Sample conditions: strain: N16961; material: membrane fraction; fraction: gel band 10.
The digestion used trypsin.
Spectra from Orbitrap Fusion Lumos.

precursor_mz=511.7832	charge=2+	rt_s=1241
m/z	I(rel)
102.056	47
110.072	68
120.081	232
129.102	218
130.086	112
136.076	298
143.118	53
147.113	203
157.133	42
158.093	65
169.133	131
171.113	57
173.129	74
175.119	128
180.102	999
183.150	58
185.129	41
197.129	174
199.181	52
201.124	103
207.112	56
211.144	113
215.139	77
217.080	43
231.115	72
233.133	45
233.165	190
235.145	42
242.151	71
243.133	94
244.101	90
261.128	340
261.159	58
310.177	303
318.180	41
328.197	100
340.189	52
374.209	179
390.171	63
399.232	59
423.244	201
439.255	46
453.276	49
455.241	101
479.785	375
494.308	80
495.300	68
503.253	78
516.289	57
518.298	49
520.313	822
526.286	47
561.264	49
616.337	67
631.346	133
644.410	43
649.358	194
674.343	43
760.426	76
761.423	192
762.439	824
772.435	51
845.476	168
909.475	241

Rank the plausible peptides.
{"LM(+15.99)LEPLYK": 0.99}

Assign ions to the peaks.
imm(E) 102.06
y1-H2O 129.10
y1-NH3 130.09
imm(Y) 136.08
y1 147.11
PL-CO internal 183.15
b2-CH4SO 197.13
PL internal 211.14
LE-CO internal 215.14
a2 233.13
LE internal 243.13
b2 261.13
y2 310.18
LEP internal 340.19
b3 374.21
M(+15.99)LE internal 390.17
y7-CH4SO++ 423.24
b4-CH4SO 439.26
y7++ 455.24
prec-CH4SO++ 479.79
b4 503.25
y4 520.31
y5-H2O 631.35
y5 649.36
y6 762.44
y7-CH4SO 845.48
y7 909.48

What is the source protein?
Single-stranded-DNA-specific exonuclease RecJ (VC_2417, Q9KPF1), residues 522 to 529.

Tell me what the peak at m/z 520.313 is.
m/z 520.313 corresponds to y4, i.e. the last 4 residues (PLYK), charge 1+.

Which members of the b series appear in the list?
b2, b3 and b4.

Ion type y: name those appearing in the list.
y1, y2, y4, y5, y6 and y7.